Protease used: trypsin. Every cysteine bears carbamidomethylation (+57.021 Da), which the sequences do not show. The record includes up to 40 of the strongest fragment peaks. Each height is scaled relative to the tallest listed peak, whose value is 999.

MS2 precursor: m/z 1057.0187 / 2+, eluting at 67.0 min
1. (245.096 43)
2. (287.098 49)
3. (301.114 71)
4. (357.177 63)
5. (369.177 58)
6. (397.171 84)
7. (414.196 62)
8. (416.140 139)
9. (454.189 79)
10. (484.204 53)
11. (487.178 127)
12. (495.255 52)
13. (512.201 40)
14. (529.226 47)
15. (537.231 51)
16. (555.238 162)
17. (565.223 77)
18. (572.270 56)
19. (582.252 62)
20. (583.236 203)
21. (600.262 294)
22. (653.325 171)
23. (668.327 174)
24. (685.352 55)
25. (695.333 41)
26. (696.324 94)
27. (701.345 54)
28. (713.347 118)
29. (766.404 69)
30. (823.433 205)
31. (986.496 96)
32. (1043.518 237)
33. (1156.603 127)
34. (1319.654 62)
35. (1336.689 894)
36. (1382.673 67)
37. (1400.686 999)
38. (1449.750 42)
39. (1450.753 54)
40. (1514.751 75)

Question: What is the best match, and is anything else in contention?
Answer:
* LADGNEIPM[Oxidation]LGYGLGTANYK | 0.99

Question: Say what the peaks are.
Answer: 245.096 -> internal PM[Oxidation], 287.098 -> internal DGN, 301.114 -> internal GNE, 357.177 -> b4, 414.196 -> internal GNEI, 416.140 -> internal DGNE, 454.189 -> b5-NH3, 495.255 -> y4, 572.270 -> a6, 582.252 -> b6-H2O, 583.236 -> b6-NH3, 600.262 -> b6, 653.325 -> y6, 685.352 -> a7, 695.333 -> b7-H2O, 696.324 -> b7-NH3, 713.347 -> b7, 766.404 -> y7, 823.433 -> y8, 986.496 -> y9, 1043.518 -> y10, 1156.603 -> y11, 1336.689 -> y13-CH4SO, 1382.673 -> y13-H2O, 1400.686 -> y13

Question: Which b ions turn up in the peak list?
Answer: b4, b6 and b7.

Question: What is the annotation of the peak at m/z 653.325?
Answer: m/z 653.325 corresponds to y6, i.e. the last 6 residues (GTANYK), charge 1+.

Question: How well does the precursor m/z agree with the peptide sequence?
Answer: The error is +1.5 ppm, given a calculated m/z of 1057.0172.